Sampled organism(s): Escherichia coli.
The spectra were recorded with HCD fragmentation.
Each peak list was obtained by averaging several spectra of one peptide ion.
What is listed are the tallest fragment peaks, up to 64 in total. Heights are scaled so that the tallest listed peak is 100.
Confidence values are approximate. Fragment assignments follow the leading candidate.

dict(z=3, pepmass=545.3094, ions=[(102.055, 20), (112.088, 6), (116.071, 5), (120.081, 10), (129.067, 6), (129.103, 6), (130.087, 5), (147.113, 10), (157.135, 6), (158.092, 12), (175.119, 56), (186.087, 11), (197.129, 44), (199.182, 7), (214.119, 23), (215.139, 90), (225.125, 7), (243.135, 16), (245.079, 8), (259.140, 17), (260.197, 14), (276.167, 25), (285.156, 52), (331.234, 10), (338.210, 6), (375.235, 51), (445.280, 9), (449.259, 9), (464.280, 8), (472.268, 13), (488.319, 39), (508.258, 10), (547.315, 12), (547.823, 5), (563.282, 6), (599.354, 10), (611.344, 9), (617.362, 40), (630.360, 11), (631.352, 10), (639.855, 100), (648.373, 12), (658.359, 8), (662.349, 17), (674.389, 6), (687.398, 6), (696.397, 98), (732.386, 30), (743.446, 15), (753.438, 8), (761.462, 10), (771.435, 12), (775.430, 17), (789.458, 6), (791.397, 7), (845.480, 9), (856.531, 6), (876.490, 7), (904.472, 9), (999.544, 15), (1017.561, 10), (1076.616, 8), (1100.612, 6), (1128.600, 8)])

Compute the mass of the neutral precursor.
1632.906 Da, which is the difference m/z − 1.00728 multiplied by 3.

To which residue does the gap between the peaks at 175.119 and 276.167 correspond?
Between the peaks lies a gap of 101.048, matching threonine (T), for which the residue mass is 101.048.

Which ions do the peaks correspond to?
  102.055 imm(E)
  112.088 imm(R-17)
  158.092 y1-17
  175.119 y1
  259.140 y2-17
  276.167 y2
  375.235 y3
  488.319 y4
  563.282 b5
  599.354 y5-18
  617.362 y5
  658.359 b6-18
  732.386 y6
  771.435 b7-18
  845.480 y7
  999.544 b9-18
  1017.561 b9
  1128.600 b10-18

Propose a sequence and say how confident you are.
- ELLGQLLLDEIVTR with a sodium ion in place of a proton (+21.982 Da) (unlocalised) - secure

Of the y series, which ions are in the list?
y1, y2, y3, y4, y5, y6 and y7.